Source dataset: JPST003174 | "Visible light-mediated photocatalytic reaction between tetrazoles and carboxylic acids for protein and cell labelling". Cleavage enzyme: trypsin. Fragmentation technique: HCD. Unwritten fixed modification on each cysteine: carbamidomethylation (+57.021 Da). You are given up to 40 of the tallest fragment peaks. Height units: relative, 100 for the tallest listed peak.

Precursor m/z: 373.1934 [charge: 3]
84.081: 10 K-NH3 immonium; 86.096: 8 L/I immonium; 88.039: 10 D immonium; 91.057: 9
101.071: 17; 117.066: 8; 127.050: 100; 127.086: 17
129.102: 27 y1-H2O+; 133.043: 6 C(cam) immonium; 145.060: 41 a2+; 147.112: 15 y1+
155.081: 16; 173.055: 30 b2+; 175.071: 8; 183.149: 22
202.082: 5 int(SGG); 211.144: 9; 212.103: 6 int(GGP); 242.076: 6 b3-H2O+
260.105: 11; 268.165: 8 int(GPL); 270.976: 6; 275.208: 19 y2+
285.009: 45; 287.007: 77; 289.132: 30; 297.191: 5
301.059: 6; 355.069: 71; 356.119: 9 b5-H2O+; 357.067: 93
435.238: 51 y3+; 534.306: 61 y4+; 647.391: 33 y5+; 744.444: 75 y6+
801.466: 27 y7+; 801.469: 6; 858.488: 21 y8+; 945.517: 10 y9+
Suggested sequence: GDSGGPLVCKK
Conf.: 0.99
Mods: only the fixed ones | Chemical formula: C46H80N14O16S | Calculated monoisotopic mass: 1116.5597 Da | Backbone bonds with an ion: 9 of 10 | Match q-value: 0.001